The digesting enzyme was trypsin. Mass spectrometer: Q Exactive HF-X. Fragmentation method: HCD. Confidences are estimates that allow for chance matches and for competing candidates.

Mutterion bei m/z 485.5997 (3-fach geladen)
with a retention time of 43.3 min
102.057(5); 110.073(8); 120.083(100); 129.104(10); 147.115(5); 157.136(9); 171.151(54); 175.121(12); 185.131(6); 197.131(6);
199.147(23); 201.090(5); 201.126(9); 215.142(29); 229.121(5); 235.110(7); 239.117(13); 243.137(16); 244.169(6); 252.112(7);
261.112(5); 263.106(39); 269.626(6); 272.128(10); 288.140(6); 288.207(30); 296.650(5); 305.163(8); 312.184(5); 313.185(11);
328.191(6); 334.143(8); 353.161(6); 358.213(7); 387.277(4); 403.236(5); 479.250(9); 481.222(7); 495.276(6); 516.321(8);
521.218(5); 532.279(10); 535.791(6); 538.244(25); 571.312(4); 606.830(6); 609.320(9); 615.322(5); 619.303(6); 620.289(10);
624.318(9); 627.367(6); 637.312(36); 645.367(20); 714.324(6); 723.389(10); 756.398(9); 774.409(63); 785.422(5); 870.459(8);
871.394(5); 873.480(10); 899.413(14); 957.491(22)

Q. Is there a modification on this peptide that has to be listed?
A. No modifications to list.

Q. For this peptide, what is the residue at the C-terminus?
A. K, lysine.

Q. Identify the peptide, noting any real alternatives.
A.
1. IEAAISFVEHNPK: 0.99

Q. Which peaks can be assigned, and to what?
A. 120.083: Imm-F | 215.142: a2 | 957.491: y8 | 243.137: b2 | 272.128: internal EAA | 723.389: y6 | 129.104: y1-H2O | 479.250: y8²⁺ | 624.318: y5 | 870.459: y7 | 110.073: Imm-H | 358.213: y3 | 606.830: y11²⁺ | 535.791: y9²⁺ | 244.169: y2 | 495.276: y4 | 147.115: y1 | 102.057: Imm-E | 571.312: y10²⁺